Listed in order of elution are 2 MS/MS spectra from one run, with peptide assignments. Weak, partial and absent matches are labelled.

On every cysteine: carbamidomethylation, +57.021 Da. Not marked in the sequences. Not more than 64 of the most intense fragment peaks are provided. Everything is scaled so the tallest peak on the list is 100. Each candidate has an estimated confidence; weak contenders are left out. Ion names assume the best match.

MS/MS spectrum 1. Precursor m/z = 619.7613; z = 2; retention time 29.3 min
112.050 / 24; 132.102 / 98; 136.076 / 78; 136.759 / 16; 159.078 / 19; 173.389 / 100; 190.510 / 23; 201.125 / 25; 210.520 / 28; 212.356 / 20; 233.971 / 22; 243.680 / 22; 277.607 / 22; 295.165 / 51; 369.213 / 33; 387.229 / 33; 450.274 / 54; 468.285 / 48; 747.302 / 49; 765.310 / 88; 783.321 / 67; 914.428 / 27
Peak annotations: no assignments
Hits: none found
Measured neutral mass: 1237.508 Da

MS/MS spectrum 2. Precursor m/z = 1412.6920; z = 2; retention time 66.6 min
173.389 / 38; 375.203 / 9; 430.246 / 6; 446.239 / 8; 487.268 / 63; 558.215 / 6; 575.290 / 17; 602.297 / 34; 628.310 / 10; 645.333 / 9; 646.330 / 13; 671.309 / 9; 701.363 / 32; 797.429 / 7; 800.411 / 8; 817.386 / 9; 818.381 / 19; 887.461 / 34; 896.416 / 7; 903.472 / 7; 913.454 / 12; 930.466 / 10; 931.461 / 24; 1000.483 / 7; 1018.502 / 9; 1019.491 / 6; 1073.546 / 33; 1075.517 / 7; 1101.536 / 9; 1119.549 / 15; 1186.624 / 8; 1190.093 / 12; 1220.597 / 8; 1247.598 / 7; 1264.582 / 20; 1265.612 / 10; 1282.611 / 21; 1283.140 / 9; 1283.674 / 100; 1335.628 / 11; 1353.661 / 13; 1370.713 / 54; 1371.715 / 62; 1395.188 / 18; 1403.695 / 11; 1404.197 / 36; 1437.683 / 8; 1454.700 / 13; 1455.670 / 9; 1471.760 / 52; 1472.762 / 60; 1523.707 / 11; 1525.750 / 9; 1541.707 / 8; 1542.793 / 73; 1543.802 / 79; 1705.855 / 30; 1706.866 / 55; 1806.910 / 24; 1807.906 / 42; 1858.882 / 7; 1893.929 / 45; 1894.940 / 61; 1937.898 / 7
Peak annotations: no assignments
Hits: unknown
Measured neutral mass: 2823.369 Da
Some peaks fit a peptide that may have been co-isolated: FLNAQAGDLSTYATSPIWSVVDGPWK (2+, m/z 1412.20): b_3 375.20, y_3 430.25, b_4 446.24, y_4 487.27, y_5 602.30, b_6 645.33, y_6 701.36, b_8 817.39, y_8 887.46, b_9 930.47, y_9 1073.55, y_10 1186.62, y_11 1283.67, y_12 1370.71, y_13 1471.76, y_14 1542.79, y_15 1705.86, y_16 1806.91, y_17 1893.93

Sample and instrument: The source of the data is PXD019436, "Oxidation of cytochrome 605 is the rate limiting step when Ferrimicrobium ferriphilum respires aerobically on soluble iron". This one is from Ferrimicrobium acidiphilum DSM 19497. The sample: run type: fraction series; strain: DSM 19497; material: cells; fraction: basic reverse phase fraction 01. Proteolysis: trypsin. Instrument: Orbitrap Fusion (fragmentation by HCD).